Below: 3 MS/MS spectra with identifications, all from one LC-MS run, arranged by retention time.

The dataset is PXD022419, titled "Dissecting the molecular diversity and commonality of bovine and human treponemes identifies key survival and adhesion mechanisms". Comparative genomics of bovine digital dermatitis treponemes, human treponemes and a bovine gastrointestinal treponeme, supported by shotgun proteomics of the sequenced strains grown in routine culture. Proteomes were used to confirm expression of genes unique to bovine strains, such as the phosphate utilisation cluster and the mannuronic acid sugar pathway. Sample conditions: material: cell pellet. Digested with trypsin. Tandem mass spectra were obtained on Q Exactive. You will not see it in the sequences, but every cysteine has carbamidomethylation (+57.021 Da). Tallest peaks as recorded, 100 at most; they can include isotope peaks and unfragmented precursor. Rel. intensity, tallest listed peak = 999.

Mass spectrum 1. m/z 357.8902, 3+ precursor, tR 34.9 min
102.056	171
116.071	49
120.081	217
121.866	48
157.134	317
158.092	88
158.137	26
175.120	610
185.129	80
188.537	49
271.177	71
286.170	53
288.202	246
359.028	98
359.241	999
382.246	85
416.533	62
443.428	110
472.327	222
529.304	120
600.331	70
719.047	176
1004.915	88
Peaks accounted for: 175.120 y1, 288.202 y2, 472.327 y4, 529.304 b5, 600.331 b6, 158.092 y1-NH3, 271.177 y2-NH3, 382.246 b4-H2O, 157.134 int AL-CO, 185.129 int AL, 102.056 imm E, 158.137 int AL-CO isotope
Shortlist:
* KALSEAIALR 0.90
Cleavages seen: 4 of 9 | Protein: Pyruvate, phosphate dikinase (HMPREF9195_01616, A0AA87NSD1) | Location: 641-650

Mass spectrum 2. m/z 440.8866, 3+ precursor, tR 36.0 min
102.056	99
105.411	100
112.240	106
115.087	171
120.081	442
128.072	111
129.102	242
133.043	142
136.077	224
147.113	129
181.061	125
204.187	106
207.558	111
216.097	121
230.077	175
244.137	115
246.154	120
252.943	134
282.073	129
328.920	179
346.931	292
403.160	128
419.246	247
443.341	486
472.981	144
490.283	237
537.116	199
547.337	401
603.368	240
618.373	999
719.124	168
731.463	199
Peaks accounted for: 147.113 y1, 547.337 y4, 618.373 y5, 731.463 y6, 129.102 y1-H2O, 102.056 imm E, 133.043 imm C(cam)
Shortlist:
* ACNDELAMLRK 0.90
Cleavages seen: 4 of 10 | Protein: Outer membrane protein (HMPREF9195_01346, A0AA87NLU8) | Location: 105-115

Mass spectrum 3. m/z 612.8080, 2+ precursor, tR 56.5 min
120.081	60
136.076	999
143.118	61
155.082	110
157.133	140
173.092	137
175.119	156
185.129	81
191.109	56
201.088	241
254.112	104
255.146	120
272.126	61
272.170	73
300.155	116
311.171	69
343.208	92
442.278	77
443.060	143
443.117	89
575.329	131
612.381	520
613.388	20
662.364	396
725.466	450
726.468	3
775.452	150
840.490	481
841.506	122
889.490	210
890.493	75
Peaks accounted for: 175.119 y1, 575.329 y5, 662.364 y6, 775.452 y7, 889.490 y8, 136.076 imm Y, 890.493 y8 isotope
Shortlist:
* DGYNLSGIVMR 0.99
Cleavages seen: 5 of 10 | Protein: HAMP domain-containing protein (HMPREF9195_00370, A0AA87NNC3) | Location: 467-477
Apparently also in the isolation window: EAALDLGLVAPR/2 at m/z 612.85, with 201.088 b2, 272.170 y2, 343.208 y3, 442.278 y4, 612.381 y6, 725.466 y7, 840.490 y8